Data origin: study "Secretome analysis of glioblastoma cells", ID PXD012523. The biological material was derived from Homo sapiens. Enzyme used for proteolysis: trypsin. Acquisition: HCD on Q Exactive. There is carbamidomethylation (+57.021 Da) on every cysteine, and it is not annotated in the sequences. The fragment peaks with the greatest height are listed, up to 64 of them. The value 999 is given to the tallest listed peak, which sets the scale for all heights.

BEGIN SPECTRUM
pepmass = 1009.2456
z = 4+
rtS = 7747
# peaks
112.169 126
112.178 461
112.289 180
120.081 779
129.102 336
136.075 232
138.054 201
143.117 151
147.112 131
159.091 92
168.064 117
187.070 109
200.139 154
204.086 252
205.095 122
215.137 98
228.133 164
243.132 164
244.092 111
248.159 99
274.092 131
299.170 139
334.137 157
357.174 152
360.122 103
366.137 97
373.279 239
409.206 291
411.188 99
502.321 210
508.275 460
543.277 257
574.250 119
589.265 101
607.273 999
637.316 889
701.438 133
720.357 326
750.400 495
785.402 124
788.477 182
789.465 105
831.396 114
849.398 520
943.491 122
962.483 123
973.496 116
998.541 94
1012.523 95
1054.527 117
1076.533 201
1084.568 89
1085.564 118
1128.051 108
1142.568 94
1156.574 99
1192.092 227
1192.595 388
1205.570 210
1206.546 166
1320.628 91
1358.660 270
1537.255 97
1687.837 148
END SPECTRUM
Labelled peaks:
- 147.112: y1
- 248.159: y2
- 607.273: y5
- 720.357: y6
- 849.398: y7
- 962.483: y8
- 1076.533: y9
- 1205.570: y10
- 701.438: b7
- 1687.837: b16
- 1054.527: b19 2+
- 1128.051: b20 2+
- 1156.574: b21 2+
- 1192.092: b22 2+
- 1358.660: b25 2+
- 129.102: y1-H2O
- 543.277: y5-CH4SO
- 589.265: y5-H2O
- 785.402: y7-CH4SO
- 831.396: y7-H2O
- 1012.523: y9-CH4SO
- 1084.568: b11-NH3
- 228.133: int GGL
- 334.137: int FGE
- 357.174: int IEN
- 360.122: int PM[+15.9949]D
- 120.081: imm. F
- 136.075: imm. Y
- 1085.564: b11-NH3 13C
- 1192.595: b22 2+ 13C
Proposed peptides: {"KVFVGGLSPDTSEEQIKEYFGAFGEIENIELPM[+15.9949]DTK": "90%"}
Calculated monoisotopic mass: 4032.9554 Da; Matched intensity: 51%; Cleavages seen: 15 of 35; Neutral mass: 4032.953 Da; Order not shown by the fragments: K1-L7, S8-I16, K17-Y19, F23-E25, P32-D34